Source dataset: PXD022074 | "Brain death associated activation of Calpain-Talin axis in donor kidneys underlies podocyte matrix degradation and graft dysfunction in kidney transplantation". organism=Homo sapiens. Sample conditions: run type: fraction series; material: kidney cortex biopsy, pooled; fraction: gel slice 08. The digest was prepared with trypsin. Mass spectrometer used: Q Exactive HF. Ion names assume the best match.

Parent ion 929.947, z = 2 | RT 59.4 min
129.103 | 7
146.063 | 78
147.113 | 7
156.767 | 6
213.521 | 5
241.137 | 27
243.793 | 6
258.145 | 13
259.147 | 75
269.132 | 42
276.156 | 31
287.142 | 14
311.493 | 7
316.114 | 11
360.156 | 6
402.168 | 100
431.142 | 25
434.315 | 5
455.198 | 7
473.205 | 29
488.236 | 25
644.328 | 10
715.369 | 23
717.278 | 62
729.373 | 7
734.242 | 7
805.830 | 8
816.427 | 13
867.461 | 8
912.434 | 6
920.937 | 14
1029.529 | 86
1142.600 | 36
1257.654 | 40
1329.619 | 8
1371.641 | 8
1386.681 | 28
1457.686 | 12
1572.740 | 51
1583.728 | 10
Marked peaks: 402.168 is b3 | 1029.529 is y9 | 146.063 is a1 | 259.147 is a2 | 717.278 is b6 | 1572.740 is y14 | 269.132 is b2-18 | 1257.654 is y11 | 1142.600 is y10 | 276.156 is y2 | 473.205 is b4 | 1386.681 is y12 | 488.236 is y4 | 431.142 is int DAED | 715.369 is y6 | 920.937 is p-18^2 | 287.142 is b2 | 816.427 is y7 | 258.145 is y2-18 | 316.114 is int DAE | 1583.728 is b14 | 644.328 is y5 | 1371.641 is b12 | 729.373 is y13^2 | 455.198 is b4-18 | 147.113 is y1 | 129.103 is y1-18
Plausible peptides:
* [Acetyl]-MLDAEDIVNTARPDEK: 0.80
Neutral mass: 1857.879 Da